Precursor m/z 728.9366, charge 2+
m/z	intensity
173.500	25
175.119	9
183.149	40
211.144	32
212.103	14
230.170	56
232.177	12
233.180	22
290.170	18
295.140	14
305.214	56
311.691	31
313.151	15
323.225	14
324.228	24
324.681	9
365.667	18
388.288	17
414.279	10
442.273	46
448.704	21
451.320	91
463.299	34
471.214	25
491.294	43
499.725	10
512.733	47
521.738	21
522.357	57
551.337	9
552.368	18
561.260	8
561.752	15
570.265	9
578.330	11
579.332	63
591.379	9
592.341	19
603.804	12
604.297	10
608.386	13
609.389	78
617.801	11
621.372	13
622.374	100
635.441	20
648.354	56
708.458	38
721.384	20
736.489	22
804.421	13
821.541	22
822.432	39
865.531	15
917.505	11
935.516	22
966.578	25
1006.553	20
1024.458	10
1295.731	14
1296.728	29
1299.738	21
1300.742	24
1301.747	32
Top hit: (tmtpro)-WTETIAK(tmtpro)
Match confidence: confident
Mods: a TMTpro tag on the N-terminus and a TMTpro tag on K7
Calculated monoisotopic mass: 1455.8583 Da
Mass error: +0.3 ppm
Matched intensity: 30%
Backbone bonds with an ion: 6 of 6
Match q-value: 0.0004
Protein match: ArfGAP with RhoGAP domain, ankyrin repeat and PH domain 2 (Arap2, A0ABK0LIB6)
Residues: 990-996
Measured neutral mass: 1455.859 Da
Residues whose order the peaks leave open: none
Identified fragments: whole tag 305.21; y1 451.32; a1 463.30; b1 491.29; y2 522.36; b2 592.34; y3 635.44; b3 721.38; y4 736.49; b4-H2O 804.42; b4 822.43; y5 865.53; b5-H2O 917.51; b5 935.52; y6 966.58; b6 1006.55

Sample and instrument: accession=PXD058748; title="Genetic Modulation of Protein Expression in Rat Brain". This sample is of Rattus norvegicus origin. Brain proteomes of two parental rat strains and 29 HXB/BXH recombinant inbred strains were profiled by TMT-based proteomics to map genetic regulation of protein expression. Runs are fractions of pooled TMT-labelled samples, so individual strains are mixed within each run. Recorded for this sample: material: whole brain. Peptides were produced with trypsin as the protease. MS2 spectra: HCD, acquired on Orbitrap Fusion.